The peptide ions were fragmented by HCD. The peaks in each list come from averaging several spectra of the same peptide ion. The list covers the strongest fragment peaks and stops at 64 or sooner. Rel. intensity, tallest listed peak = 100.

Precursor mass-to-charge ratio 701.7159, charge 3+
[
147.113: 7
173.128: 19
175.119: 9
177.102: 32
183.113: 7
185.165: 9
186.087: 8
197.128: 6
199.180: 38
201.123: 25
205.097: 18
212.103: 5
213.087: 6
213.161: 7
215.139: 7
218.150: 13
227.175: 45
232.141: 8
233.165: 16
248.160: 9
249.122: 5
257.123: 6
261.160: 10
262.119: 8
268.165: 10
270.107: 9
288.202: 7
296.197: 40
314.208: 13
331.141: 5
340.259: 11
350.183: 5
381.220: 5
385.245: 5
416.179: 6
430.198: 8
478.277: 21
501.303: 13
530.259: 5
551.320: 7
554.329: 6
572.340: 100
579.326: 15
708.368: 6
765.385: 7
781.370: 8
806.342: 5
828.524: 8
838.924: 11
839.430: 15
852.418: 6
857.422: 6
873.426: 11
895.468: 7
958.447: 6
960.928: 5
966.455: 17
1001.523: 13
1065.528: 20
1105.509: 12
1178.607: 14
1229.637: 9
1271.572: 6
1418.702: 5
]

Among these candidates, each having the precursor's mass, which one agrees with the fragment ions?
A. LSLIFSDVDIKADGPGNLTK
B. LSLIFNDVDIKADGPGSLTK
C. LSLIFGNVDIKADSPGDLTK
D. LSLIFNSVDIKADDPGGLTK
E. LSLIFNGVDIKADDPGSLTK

Option: D; peptide: LSLIFNSVDIKADDPGGLTK. How many b and y ions does each candidate match? 7 for A, 8 for B, 7 for C, 12 for D and 8 for E.

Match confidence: high
Ions assigned: 572.340 -> y6; 296.197 -> b3-18; 201.123 -> b2; 173.128 -> a2; 839.430 -> y16(2+)+i; 1001.523 -> y10; 314.208 -> b3; 873.426 -> y9; 838.924 -> y16(2+); 270.107 -> internal DPG; 1229.637 -> y12; 248.160 -> y2; 430.198 -> internal KADD; 147.113 -> y1; 183.113 -> b2-18; 765.385 -> y15(2+); 895.468 -> y17(2+); 554.329 -> y6-18; 708.368 -> y14(2+); 416.179 -> internal NSVD; 212.103 -> internal PGG